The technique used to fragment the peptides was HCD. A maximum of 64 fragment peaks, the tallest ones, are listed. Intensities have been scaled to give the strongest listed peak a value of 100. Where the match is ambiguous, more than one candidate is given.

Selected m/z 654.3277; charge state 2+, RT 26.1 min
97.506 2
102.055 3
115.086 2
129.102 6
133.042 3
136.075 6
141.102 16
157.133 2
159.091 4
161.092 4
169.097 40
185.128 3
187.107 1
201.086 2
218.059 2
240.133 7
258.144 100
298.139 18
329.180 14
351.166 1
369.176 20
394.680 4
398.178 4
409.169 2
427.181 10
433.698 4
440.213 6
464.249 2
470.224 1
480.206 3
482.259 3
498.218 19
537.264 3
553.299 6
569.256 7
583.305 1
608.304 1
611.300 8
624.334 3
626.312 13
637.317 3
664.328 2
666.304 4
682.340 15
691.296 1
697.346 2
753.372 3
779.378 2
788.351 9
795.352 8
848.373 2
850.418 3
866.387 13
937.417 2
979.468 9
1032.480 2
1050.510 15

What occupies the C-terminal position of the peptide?
Alanine, symbol A.

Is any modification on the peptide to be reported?
None.

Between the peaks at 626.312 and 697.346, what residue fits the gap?
The peaks are 71.034 apart, matching alanine (A) with residue mass 71.037.

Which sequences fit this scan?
{"LAPAEEAPAEAPAA": "almost certain, 99%"}

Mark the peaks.
y2 (161.092) | y3 (258.144) | y4 (329.180) | y7 (626.312) | y8 (697.346) | b2 (185.128) | b5 (482.259) | b6 (611.300) | b7 (682.340) | b9 (850.418) | b10 (979.468) | b11 (1050.510) | y3-H2O (240.133) | y5-H2O (440.213) | y7-H2O (608.304) | y10-H2O (937.417) | b5-H2O (464.249) | b7-H2O (664.328) | a2 (157.133) | a6 (583.305) | internal AP-CO (141.102) | internal AP (169.097) | internal AE (201.086) | internal PAE (298.139) | internal APAE (369.176) | internal PAEE (427.181) | internal PAEEA (498.218) | internal PAEAPA (537.264) | immonium E (102.055)

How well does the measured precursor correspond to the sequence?
The calculated m/z comes out at 654.3275, for an error of +0.3 ppm.

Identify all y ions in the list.
y2, y3, y4, y7 and y8.

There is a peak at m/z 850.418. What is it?
m/z 850.418 is identified as b9, representing the first 9 residues (LAPAEEAPA), charge 1+.